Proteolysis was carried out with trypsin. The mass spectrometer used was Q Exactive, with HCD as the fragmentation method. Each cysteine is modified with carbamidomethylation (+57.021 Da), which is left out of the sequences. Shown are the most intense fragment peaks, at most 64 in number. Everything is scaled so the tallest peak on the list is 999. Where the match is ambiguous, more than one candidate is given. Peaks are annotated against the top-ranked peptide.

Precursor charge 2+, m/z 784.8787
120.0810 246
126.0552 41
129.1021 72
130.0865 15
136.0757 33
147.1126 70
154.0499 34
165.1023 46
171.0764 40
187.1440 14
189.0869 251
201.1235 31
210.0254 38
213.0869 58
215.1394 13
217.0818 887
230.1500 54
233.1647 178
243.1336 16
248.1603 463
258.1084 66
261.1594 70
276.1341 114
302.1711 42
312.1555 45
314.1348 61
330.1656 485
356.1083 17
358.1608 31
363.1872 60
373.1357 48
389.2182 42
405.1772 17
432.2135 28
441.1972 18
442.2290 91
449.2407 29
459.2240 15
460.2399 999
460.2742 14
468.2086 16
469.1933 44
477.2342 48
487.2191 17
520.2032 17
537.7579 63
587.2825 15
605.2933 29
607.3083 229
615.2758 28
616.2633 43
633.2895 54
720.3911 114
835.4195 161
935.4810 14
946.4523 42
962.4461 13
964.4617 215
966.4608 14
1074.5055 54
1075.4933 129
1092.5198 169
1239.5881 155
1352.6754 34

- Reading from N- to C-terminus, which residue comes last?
  That is lysine (K).

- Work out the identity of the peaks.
  y1 +K	147.11
y2 +T	248.16
y3 +D	363.19
y4 +P	460.24
y5 +F	607.31
y6 +L	720.39
y7 +D	835.42
y8 +E	964.46
y9 +Q	1092.52
y10 +F	1239.59
y11 +L	1352.68
b2 +SE	217.08
b3 +L	330.17
b4 +F	477.23
b5 +Q	605.29
b8 +EDL	962.45
y1-H2O	129.10
y1-NH3	130.09
y2-H2O	230.15
y4-H2O	442.23
y8-H2O	946.45
y9-H2O	1074.51
y9-NH3	1075.49
y9-H2O++	537.76
b3-H2O	312.16
b4-H2O	459.22
b5-H2O	587.28
a2	189.09
a3	302.17
a4	449.24
internal PD	213.09
internal EL-CO	215.14
internal LF-CO	233.16
internal EL	243.13
internal QE	258.11
internal LF	261.16
internal FQ	276.13
internal PDT	314.13
internal EDL	358.16
internal QED	373.14
internal LFQ	389.22
internal FQE	405.18
internal FQED	520.20
F immonium	120.08

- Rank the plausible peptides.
  #1 SELFQEDLFPDTK [99%]

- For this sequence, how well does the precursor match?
  Error in ppm: +1.4 (calculated m/z 784.8776).